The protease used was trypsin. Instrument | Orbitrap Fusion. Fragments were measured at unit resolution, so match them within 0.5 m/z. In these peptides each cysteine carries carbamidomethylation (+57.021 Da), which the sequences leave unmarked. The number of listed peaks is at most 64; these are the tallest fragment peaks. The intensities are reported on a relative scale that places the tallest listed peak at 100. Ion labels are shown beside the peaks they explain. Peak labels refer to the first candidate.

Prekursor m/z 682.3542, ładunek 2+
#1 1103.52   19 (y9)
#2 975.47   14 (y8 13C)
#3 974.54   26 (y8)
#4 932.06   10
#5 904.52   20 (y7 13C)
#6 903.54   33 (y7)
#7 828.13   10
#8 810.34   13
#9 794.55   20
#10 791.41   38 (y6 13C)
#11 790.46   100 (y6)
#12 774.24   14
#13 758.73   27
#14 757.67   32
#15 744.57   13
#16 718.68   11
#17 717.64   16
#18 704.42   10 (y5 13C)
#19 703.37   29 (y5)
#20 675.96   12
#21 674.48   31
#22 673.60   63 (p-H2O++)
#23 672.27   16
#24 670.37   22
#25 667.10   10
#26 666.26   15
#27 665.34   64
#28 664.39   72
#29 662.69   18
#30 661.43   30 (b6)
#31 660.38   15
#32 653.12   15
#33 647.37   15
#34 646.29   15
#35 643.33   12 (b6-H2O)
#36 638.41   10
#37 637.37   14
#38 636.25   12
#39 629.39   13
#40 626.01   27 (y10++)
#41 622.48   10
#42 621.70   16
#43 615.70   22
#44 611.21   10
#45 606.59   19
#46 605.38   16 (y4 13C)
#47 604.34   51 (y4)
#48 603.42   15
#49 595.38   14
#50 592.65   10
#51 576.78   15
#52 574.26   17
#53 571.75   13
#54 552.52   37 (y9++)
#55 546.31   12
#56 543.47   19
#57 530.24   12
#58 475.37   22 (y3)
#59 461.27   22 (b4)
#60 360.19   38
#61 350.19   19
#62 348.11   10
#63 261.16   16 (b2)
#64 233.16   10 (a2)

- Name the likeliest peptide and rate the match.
  LFEALSVEYHR, probability 99%

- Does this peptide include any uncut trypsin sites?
  None.

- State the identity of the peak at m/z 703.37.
  m/z 703.37 is y5: the last 5 residues (VEYHR), charge 1+.

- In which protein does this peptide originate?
  Uterine serpin (D5SHI5), residues 61 to 71; it is shared, with other genes numbering 2.

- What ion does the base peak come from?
  m/z 790.46 is y6: the last 6 residues (SVEYHR), charge 1+.